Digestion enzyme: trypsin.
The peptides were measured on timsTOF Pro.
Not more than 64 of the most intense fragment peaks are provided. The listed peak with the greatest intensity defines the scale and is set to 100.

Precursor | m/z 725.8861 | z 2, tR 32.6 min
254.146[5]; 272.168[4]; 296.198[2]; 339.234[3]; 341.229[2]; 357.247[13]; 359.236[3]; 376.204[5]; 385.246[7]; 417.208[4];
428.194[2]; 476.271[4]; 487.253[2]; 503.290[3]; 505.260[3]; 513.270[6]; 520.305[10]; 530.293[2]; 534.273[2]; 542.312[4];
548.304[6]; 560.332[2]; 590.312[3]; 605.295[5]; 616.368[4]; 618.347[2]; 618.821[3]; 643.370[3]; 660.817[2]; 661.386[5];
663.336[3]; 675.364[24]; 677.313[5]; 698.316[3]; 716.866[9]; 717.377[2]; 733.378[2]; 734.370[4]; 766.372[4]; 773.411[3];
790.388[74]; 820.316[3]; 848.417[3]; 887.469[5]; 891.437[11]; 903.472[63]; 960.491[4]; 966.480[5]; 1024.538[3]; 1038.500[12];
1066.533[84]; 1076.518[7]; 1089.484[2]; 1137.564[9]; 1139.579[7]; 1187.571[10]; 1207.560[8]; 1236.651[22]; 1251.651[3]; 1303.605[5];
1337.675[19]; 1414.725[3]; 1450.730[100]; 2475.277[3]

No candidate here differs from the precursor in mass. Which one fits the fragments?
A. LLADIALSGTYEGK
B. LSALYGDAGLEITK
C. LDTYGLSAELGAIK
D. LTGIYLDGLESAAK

Answer: D
Matched fragment ions of the b and y series: 1 for A, 7 for B, 2 for C and 13 for D.

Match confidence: 99%
Peaks accounted for: 254.146 (b3-H2O) | 357.247 (a4) | 385.246 (b4) | 487.253 (y5-H2O) | 505.260 (y5) | 530.293 (b5-H2O) | 548.304 (b5) | 590.312 (y11(2+)) | 618.347 (y6) | 618.821 (y12(2+)) | 643.370 (b6-H2O) | 661.386 (b6) | 675.364 (y7) | 717.377 (prec-NH3(2+)) | 790.388 (y8) | 903.472 (y9) | 1066.533 (y10) | 1236.651 (y12) | 1337.675 (y13)